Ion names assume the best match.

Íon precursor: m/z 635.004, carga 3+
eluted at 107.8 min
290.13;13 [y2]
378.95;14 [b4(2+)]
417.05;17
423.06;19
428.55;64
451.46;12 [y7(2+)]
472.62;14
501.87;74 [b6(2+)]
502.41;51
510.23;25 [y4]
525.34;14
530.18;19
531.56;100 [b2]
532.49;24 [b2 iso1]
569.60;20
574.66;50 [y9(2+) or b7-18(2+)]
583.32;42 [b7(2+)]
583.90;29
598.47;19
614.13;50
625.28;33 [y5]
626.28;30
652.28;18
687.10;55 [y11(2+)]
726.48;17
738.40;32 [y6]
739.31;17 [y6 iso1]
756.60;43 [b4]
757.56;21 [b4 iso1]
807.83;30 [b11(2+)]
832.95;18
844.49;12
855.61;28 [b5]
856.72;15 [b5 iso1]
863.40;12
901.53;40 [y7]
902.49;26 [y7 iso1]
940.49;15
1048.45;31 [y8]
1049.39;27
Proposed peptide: [TMTpro]-LLPQVM[Oxidation]YLDGYDR (confident, 99%)
Modified residues: a TMTpro tag on the N-terminus and oxidation on M6
Formula: C80[13C]7H136N18[15N]2O25S
Theoretical neutral mass: 1901.9882 Da
Matched intensity: 61%
Bonds covered: 8 of 12
Source protein: Acidic leucine-rich nuclear phosphoprotein 32 family member A (Anp32a, O35381)
Taxon: Mus musculus
Observed mass: 1901.990 Da
Order not shown by the fragments: L1-L2, P3-Q4, G10-Y11, D12-R13

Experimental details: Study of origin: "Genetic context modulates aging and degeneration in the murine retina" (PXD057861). The sample material stems from Mus musculus. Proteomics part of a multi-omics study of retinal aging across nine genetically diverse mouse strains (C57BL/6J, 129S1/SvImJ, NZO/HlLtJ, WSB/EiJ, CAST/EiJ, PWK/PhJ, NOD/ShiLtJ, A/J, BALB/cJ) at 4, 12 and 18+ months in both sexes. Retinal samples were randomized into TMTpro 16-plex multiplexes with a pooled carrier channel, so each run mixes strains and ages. The digesting enzyme was trypsin. Data were collected with CID fragmentation on Orbitrap Eclipse. Fragment tolerance: 0.5 m/z.